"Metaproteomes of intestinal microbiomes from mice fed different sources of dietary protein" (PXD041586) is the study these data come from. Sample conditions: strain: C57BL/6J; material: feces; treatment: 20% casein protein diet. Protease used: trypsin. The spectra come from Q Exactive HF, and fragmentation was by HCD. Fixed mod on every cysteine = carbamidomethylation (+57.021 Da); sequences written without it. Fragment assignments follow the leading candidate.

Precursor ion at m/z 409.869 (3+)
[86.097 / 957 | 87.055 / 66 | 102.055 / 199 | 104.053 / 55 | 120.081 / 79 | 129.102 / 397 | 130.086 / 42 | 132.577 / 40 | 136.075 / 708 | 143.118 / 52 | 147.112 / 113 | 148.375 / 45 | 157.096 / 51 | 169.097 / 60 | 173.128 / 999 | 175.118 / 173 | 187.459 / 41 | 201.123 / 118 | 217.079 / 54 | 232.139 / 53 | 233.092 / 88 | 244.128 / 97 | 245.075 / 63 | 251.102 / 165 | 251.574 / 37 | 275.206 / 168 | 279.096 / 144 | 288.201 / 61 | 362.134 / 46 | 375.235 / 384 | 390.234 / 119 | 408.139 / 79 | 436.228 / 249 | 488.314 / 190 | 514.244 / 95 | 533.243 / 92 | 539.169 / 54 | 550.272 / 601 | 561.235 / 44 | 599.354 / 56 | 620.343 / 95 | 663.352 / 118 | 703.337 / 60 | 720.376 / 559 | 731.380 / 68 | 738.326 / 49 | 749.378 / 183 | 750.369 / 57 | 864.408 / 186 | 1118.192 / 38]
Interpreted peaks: 147.112 -> y1 +K; 275.206 -> y2 +K; 390.234 -> y3 +D; 620.343 -> y5 +MV; 749.378 -> y6 +E; 864.408 -> y7 +D; 514.244 -> y8 2+ +Y; 201.123 -> b2 +SL; 129.102 -> y1-H2O; 130.086 -> y1-NH3; 731.380 -> y6-H2O; 173.128 -> a2; 244.128 -> int(DK); 245.075 -> int(DE); 251.102 -> int(YD-CO); 279.096 -> int(YD); 408.139 -> int(YDE); 86.097 -> immonium L/I; 102.055 -> immonium E; 104.053 -> immonium M; 136.075 -> immonium Y
Assignment: SLYDEMVDKK (firm, 99%)
Mods: none | Formula: C53H86N12O19S | Calculated mass: 1226.5853 Da | Intensity explained: 59% | Cleavages seen: 7 of 9 | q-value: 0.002 | Source protein: Sucrase-isomaltase, intestinal (Mgam, A0A571BF69) | Peptide ends: one end was not made by the enzyme | Stretches of unproven order: S1-L2, M6-V7